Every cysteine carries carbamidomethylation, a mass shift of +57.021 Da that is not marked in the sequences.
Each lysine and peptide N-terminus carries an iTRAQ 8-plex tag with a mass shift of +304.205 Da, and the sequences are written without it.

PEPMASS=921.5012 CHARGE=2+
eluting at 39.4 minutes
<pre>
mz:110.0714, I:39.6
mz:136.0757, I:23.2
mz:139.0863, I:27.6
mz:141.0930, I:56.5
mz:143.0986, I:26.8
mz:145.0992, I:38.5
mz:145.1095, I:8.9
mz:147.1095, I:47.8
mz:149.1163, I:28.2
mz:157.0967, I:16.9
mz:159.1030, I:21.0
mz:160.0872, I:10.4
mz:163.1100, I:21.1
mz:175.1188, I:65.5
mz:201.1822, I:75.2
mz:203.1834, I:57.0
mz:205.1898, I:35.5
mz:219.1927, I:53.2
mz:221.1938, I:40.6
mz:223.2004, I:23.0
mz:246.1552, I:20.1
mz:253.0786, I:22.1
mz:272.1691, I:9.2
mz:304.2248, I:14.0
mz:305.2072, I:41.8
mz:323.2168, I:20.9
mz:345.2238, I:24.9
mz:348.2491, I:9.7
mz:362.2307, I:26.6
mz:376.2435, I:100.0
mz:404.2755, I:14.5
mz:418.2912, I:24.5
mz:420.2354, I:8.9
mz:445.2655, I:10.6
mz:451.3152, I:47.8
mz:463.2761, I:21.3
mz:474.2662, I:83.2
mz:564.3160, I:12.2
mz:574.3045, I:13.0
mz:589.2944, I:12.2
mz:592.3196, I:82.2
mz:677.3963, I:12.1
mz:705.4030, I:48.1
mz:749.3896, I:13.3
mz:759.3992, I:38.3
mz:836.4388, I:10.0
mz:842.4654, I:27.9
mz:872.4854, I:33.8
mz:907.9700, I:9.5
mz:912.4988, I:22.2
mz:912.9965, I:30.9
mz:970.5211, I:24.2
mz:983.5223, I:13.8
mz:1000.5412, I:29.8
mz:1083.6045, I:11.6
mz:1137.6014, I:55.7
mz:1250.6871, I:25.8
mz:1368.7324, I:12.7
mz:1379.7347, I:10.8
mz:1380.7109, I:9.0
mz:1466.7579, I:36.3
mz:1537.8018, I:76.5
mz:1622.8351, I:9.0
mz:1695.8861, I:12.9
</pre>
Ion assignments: 110.0714 = immonium H; 175.1188 = y1; 246.1552 = y2; 345.2238 = y3; 348.2491 = a1; 376.2435 = b1; 445.2655 = b2-H2O; 463.2761 = b2; 474.2662 = y4; 574.3045 = b3-H2O; 589.2944 = y5; 592.3196 = b3; 705.4030 = b4; 749.3896 = b11++; 759.3992 = y7; 842.4654 = b5; 872.4854 = y8; 912.4988 = parent-H2O++; 912.9965 = parent-NH3++; 970.5211 = b6; 983.5223 = y9-NH3; 1000.5412 = y9; 1083.6045 = b7; 1137.6014 = y10; 1250.6871 = y11; 1368.7324 = b10; 1379.7347 = y12; 1466.7579 = y13
First choice: ASEIHQLGLDEVAR, 0.99
Modified residues: only the fixed ones | Chemical formula: C72[13C]7H132N23[15N]O26 | Monoisotopic mass: 1840.9950 Da | Precursor mass error: -3.9 ppm | Explained intensity: 48% | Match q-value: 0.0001 | Protein: DUF885 domain-containing protein (C7M84_006195, A0A423TFI1) | Protein positions: 325-338 | Measured neutral mass: 1840.988 Da | Termini: one end was not made by the enzyme | Order taken from the database: G8-L9

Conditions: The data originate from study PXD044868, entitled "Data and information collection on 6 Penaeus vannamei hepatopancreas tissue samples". This one is from Penaeus vannamei. Sample details: material: hepatopancreas; treatment: white spot syndrome virus infection; time: 12 h post infection. Cleaved with trypsin. Recorded on Q Exactive HF.